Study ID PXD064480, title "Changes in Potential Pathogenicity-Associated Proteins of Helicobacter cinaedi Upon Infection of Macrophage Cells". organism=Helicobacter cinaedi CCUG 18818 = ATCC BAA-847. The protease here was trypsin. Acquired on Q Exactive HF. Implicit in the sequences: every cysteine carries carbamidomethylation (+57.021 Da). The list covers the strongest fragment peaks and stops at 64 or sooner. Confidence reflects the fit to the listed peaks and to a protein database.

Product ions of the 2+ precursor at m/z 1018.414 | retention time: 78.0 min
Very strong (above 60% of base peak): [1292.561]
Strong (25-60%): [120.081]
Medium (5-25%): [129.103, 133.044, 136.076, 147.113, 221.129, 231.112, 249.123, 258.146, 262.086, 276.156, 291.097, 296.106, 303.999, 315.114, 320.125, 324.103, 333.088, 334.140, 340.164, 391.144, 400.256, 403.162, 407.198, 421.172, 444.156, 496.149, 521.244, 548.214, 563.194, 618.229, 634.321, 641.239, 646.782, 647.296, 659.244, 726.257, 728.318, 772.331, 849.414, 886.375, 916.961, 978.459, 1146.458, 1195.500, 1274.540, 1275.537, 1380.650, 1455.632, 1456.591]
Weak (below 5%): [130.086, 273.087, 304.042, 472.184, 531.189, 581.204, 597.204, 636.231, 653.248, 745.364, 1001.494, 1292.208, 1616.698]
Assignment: GDFTCYPGCESQINMEK
Est. probability: 99%
Runners-up: none
Formula: C84H126N22O31S3 | Monoisotopic mass: 2034.8121 Da | Cleavages seen: 12 of 16 | Order not fixed by the main ion series: G1-F3, G8-C9, S11-Q12
Peak labels: immonium F (120.081), y1-H2O (129.103), y1-NH3 (130.086), immonium C(cam) (133.044), immonium Y (136.076), y1 (147.113), internal-FT-CO (221.129), internal-FT-H2O (231.112), internal-FT (249.123), y2-H2O (258.146), internal-TC (262.086), y2 (276.156), internal-CY-CO (296.106), internal-PGC (315.114), b3 (320.125), internal-CY (324.103), b4-H2O (403.162), y3 (407.198), b4 (421.172), internal-PGCE (444.156), y4 (521.244), internal-PGCES (531.189), b5-H2O (563.194), b5 (581.204), y5 (634.321), y11(2+) (646.782), internal-PGCESQ (659.244), b6-H2O (726.257), y12(2+) (728.318), y6-NH3 (745.364), y7 (849.414), y8 (978.459), y10 (1195.500), y11-H2O (1274.540), y11-NH3 (1275.537), y11 (1292.561), y12 (1455.632)